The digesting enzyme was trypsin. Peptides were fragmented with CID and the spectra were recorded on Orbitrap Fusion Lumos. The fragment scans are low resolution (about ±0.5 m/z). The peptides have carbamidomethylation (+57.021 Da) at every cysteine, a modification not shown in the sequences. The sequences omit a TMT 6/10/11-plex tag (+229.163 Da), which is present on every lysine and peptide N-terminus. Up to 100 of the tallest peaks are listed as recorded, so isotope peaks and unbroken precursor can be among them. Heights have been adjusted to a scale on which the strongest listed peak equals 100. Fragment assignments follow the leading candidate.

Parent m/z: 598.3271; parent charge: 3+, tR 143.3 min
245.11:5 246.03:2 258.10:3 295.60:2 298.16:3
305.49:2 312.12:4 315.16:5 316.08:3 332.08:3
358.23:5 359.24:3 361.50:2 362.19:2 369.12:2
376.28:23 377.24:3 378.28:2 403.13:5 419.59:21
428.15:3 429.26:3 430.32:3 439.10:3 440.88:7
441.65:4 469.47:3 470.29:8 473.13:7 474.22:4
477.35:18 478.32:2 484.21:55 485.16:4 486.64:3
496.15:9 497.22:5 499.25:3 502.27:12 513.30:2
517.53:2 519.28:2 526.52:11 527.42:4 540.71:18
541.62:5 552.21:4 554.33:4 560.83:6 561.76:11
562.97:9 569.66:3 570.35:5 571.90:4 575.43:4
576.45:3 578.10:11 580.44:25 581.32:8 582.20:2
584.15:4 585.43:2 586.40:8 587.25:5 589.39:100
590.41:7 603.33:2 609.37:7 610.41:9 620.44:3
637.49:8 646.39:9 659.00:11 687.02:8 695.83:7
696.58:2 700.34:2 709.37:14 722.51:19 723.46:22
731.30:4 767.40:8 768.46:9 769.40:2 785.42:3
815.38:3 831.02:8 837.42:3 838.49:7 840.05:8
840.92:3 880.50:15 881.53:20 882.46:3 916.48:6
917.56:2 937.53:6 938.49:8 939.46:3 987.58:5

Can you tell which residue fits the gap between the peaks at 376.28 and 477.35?
Peak-to-peak difference 101.07; matches threonine (T), residue mass 101.05.

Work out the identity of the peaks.
* 376.28 = y1
* 477.35 = y2
* 723.46 = y4
* 838.49 = y5
* 419.59 = y5 2+
* 659.00 = b9 2+
* 484.21 = y6-H2O 2+
* 709.37 = b4 or b10 2+

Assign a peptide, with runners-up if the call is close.
FQGM[+15.9949]VFDFVTK
Certainty: 0.98
Also possible: nothing close

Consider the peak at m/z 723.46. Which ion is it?
Identity of m/z 723.46: y4 - the last 4 residues (FVTK), charge 1+.

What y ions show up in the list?
y1, y2, y4 and y5.